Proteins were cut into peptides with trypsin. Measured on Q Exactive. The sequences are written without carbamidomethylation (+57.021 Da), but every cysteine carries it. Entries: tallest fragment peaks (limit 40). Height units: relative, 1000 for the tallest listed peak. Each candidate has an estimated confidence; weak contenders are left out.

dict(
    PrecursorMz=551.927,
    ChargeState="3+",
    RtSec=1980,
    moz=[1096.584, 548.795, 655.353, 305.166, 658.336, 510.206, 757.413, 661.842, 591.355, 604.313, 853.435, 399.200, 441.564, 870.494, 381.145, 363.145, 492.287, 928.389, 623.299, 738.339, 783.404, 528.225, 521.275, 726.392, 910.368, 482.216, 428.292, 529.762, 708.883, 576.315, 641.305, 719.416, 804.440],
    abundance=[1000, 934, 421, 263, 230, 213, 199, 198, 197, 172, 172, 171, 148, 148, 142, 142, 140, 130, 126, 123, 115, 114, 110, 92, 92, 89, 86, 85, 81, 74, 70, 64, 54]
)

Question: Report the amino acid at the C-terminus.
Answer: The residue is lysine (K).

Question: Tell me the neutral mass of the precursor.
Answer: It is 1652.759 Da, since (m/z − 1.00728) × 3 gives that value.

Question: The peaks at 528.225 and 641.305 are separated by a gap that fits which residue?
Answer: The difference is 113.080, which corresponds to leucine or isoleucine (L/I), residue mass 113.084.

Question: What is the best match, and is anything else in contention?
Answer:
1. ENHFLDDGAYM[+15.9949]VVK, 0.99

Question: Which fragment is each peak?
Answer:
ion	m/z
y4	492.287
y5	655.353
y6	726.392
y7	783.404
b3	381.145
b4	528.225
b5	641.305
b8	928.389
y4-CH4SO	428.292
y5-CH4SO	591.355
y7-CH4SO	719.416
b3-H2O	363.145
b4-H2O	510.206
b5-H2O	623.299
b6-H2O	738.339
b8-H2O	910.368
Apparently also in the isolation window: AGGFPEPEIVHYNPK/3 at m/z 552.28, with y4 521.275, y5 658.336, y7 870.494, y9 1096.584